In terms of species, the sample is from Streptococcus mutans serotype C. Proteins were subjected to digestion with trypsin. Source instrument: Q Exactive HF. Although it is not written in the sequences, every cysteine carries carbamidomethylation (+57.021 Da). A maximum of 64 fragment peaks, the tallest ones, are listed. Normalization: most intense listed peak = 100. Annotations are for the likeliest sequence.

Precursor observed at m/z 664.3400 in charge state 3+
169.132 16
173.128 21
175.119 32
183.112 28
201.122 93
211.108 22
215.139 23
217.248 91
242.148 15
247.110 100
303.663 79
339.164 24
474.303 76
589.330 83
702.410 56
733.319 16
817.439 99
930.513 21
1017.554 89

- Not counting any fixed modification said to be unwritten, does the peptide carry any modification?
  No modifications to list.

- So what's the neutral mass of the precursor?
  Computed: 1989.998 Da. Method: (m/z − 1.00728) × 3.

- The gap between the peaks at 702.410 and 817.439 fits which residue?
  Subtraction gives 115.029, which matches the residue mass of aspartate (D) (115.027).

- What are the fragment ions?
  y(1) +R (175.12), y(4) +LSV (474.30), y(5) +D (589.33), y(6) +L (702.41), y(7) +D (817.44), y(9) +SL (1017.55), b(6) (733.32), b(2)-H2O (211.11), b(3)-H2O (339.16), a(2) (201.12), int IQ (242.15)

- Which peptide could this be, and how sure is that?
  EVQFDNIQSLDLDLSVR
Estimated confidence: 0.99